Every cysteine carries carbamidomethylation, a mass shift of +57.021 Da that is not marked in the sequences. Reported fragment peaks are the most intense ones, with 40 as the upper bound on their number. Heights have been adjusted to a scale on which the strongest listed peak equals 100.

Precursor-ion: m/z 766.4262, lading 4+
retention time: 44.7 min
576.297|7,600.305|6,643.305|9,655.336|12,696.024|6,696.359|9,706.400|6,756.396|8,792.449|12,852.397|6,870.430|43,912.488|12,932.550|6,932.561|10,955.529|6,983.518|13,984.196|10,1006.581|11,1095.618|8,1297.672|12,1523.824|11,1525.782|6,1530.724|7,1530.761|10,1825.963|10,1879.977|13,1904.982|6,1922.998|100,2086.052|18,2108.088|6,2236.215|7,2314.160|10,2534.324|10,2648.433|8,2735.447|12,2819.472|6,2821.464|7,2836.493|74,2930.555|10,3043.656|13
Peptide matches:
  ILTSINNAKNINEINISDYPKGNYILK (probable, 90%)
Mods: none
Chemical formula: C137H224N36O43
Precursor error: +10.1 ppm
Matched intensity: 28%
Backbone bonds with an ion: 8 of 26
Protein: T9SS C-terminal target domain-containing protein (D1632_14900, A0A3M7L9F9)
Order not shown by the fragments: I5-A8, N10-I16, S17-D18, P20-K27
Assigned peaks:
ion	m/z
y24+++	912.488
y8	932.561
y9	1095.618
y11	1297.672
y18	2108.088
y19	2236.215
y23	2648.433
y24	2735.447
y25-NH3	2819.472
y25	2836.493

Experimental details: Species: Chryseobacterium nematophagum. Recorded for this sample: material: culture supernatant (secreted proteins); genotype: wild type; time: overnight culture; extract: TCA precipitation. Enzyme: trypsin. Data were collected on timsTOF HT.